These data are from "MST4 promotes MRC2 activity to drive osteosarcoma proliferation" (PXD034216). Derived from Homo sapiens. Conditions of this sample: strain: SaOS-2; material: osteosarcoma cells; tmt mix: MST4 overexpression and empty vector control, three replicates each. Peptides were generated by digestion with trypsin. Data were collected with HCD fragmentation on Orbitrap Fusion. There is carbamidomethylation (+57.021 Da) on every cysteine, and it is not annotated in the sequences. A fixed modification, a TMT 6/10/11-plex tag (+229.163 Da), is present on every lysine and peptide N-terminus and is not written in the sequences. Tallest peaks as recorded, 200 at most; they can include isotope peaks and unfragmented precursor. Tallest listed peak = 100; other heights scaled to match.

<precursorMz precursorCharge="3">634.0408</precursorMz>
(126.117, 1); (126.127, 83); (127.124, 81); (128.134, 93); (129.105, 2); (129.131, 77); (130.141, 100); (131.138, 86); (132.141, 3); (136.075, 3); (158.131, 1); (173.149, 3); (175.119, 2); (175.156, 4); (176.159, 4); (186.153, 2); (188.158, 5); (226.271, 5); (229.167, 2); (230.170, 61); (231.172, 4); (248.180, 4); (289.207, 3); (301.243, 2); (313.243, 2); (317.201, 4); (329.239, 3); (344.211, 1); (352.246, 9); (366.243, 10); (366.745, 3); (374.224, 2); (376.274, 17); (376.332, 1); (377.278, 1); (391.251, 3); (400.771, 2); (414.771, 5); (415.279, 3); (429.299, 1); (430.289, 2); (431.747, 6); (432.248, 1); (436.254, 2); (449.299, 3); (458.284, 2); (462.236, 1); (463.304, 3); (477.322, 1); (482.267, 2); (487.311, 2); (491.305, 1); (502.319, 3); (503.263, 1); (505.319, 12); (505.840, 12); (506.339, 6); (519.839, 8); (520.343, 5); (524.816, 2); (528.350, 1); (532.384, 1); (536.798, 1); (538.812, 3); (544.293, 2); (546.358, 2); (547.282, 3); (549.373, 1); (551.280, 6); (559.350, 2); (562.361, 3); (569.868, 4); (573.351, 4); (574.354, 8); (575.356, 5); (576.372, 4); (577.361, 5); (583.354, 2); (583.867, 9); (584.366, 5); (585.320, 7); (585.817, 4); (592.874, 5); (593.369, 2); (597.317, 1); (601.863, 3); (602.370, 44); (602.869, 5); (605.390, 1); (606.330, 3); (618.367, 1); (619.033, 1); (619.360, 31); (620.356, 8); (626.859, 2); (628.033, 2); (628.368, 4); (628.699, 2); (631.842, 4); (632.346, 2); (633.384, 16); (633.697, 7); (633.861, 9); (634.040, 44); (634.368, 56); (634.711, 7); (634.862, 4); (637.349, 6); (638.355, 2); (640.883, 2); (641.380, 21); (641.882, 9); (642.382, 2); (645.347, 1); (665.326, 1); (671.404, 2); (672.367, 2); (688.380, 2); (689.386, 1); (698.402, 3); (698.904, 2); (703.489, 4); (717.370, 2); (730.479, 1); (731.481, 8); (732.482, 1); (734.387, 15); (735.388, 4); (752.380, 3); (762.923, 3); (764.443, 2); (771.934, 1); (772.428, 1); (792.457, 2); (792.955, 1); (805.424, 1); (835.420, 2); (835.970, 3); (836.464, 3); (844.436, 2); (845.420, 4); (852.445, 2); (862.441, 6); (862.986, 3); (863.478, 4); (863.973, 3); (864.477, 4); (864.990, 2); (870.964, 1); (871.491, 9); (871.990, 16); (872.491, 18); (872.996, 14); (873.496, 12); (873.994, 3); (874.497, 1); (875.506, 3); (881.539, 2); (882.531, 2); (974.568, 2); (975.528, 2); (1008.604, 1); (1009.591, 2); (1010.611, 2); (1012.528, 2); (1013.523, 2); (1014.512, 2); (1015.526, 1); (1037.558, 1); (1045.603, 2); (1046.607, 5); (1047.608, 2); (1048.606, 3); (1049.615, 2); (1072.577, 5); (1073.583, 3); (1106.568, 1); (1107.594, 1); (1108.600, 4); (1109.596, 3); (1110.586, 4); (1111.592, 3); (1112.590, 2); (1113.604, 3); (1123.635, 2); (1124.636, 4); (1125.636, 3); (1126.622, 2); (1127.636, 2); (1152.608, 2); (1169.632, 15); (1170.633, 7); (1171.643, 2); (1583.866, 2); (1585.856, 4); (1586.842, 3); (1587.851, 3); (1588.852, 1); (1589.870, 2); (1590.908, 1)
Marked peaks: 130.14 tag reporter | 128.13 tag reporter | 131.14 tag reporter | 126.13 tag reporter | 127.12 tag reporter | 129.13 tag reporter | 230.17 tag ion | 634.04 precursor+++ | 619.36 y3 | 641.38 b8++ | 376.27 y1 | 1169.63 y8 | 734.39 y4 | 505.32 y2 | 366.24 b3++ | 641.88 b8++ isotope | 583.87 b7++ | 731.48 b3 | 519.84 b6++ | 585.32 y8++ | 1170.63 y8 isotope | 862.44 y5 | 551.28 int PPLQN[+0.9840] | 1072.58 y7 | 520.34 b6++ isotope | 584.37 b7++ isotope | 414.77 b4++ | 703.49 a3 | 317.20 b1 | 628.37 precursor-NH3+++ | 585.82 y8++ isotope | 735.39 y4 isotope | 231.17 tag ion isotope | 845.42 y5-NH3 | 698.40 b9++ | 1073.58 y7 isotope | 132.14 tag reporter isotope | 289.21 a1 | 762.92 b10++ | 366.75 b3++ isotope | 628.03 precursor-H2O+++ | 374.22 b2 | 436.25 int PPLQ | 698.90 b9++ isotope | 642.38 b8++ 2nd isotope | 1152.61 y8-NH3 | 975.53 y6 | 844.44 y5-H2O | 792.46 y10++ | 487.31 y2-H2O | 628.70 precursor-NH3+++ isotope | 1171.64 y8 2nd isotope | 377.28 y1 isotope | 665.33 int PPLQN[+0.9840]N | 792.96 y10++ isotope | 536.80 y7++ | 732.48 b3 isotope | 126.12 tag reporter
What it could be: {"SGKPPLQN[+0.9840]NEK": "secure"}
Modified residues: deamidation on N8 | Elemental formula: C75[13C]12H145N18[15N]3O25 | Calculated monoisotopic mass: 1899.1034 Da | Error: -1.5 ppm | Bond coverage: 10 of 10 | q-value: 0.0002 | Precursor neutral mass: 1899.101 Da | Residues the ladder does not order: none